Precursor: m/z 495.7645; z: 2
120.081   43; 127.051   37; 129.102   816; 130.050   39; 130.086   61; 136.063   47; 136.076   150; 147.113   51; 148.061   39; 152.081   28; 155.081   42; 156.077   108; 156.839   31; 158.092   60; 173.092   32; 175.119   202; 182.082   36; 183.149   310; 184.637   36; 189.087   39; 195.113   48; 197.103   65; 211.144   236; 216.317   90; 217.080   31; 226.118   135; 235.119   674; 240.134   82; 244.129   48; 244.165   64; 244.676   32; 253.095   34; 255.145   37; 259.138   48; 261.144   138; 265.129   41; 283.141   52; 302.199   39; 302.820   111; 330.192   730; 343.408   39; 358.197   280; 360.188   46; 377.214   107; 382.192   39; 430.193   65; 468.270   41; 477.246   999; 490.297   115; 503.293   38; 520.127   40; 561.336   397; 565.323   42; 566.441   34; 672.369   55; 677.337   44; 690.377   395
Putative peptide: GDKEAITTR, 99%
Modifications: none | Error: +0.3 ppm | Intensity explained: 20% | Observed mass: 989.514 Da | Peptide ends: one end was not made by the enzyme
What each peak is: 158.092 y1-NH3, 175.119 y1, 259.138 y2-NH3, 283.141 b3-H2O, 360.188 y3-NH3, 377.214 y3, 430.193 b4, 490.297 y4, 561.336 y5, 672.369 y6-H2O, 690.377 y6

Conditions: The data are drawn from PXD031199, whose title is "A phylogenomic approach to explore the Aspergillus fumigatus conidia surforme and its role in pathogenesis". The sample: material: conidial surface peptides (trypsin shaving); medium: potato dextrose agar. The enzyme used for digestion was trypsin. For these measurements the instrument was Q Exactive HF.